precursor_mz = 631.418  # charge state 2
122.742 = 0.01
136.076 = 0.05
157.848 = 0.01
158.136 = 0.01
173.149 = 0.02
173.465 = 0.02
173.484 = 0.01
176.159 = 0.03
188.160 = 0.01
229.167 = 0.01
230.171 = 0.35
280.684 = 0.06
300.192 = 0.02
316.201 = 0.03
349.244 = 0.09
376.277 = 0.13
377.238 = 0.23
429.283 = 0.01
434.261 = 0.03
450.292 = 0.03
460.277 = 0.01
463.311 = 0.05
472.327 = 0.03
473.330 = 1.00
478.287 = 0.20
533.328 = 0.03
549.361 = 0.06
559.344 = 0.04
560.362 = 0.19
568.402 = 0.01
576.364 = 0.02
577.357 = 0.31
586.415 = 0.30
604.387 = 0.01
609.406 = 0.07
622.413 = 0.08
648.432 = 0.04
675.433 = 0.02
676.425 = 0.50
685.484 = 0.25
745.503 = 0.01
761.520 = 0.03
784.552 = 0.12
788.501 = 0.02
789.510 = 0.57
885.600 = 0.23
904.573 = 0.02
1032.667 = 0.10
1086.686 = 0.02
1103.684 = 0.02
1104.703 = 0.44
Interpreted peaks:
tag ion: 230.171
int(TVV): 300.192
a1: 349.244
y1: 376.277
b1: 377.238
a2: 450.292
b2-H2O: 460.277
y2: 473.330
b2: 478.287
a3: 549.361
b3-H2O: 559.344
y3-H2O: 568.402
b3: 577.357
y3: 586.415
precursor-H2O²⁺: 622.413
a4: 648.432
b4: 676.425
y4: 685.484
y5: 784.552
b5: 789.510
y6: 885.600
Suggested sequence: [TMT6plex]-FTVVLPK[TMT6plex] (high, 99%)
Elemental formula: C56[13C]8H106N10[15N]2O13
Share of listed intensity explained: 77%
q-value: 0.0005
Precursor neutral mass: 1260.821 Da
Order not fixed by the main ion series: none

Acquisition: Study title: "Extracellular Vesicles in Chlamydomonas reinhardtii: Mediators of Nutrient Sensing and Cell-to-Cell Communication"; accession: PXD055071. The sample analysed here came from Chlamydomonas reinhardtii. Conditions of this sample: material: extracellular vesicles from culture medium. Proteins were digested with trypsin. Run on Orbitrap Fusion, fragmented with HCD.